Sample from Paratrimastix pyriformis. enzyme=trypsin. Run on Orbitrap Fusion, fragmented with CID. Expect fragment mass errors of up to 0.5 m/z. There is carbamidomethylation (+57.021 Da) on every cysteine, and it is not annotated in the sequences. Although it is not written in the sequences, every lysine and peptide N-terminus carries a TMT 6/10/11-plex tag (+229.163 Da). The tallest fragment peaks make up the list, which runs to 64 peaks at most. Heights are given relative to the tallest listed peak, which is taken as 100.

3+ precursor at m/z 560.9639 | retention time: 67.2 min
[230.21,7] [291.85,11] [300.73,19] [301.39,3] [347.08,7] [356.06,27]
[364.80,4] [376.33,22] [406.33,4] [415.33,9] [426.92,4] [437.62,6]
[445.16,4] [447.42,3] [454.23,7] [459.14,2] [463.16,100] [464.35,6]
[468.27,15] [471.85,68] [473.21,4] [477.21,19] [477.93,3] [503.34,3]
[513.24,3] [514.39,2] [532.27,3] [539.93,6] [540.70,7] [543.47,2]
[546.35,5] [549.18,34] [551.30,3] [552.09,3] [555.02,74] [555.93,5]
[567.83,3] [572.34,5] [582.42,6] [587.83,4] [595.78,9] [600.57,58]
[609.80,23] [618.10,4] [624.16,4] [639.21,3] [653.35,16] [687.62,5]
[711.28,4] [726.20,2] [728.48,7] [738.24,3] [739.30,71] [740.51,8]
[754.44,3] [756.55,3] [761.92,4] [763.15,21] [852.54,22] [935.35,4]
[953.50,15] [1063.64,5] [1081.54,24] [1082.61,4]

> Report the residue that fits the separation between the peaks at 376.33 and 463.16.
Peak-to-peak difference 86.83; matches serine (S), residue mass 87.03.

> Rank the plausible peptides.
#1 SCFDLTQHSK (prob. 99%)

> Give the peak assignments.
376.33,y1
463.16,y2
600.57,y3
300.73,y3(2+)
728.48,y4
415.33,y5(2+)
471.85,y6(2+)
739.30,b4
852.54,b5
426.92,b5(2+)
953.50,b6
1081.54,b7
609.80,b8(2+)
653.35,b9(2+)
582.42,y3-H2O
468.27,b6-H2O(2+)
477.21,b2 or b6(2+)
555.02,parent-H2O(3+)
464.35,y2 iso1
1082.61,b7 iso1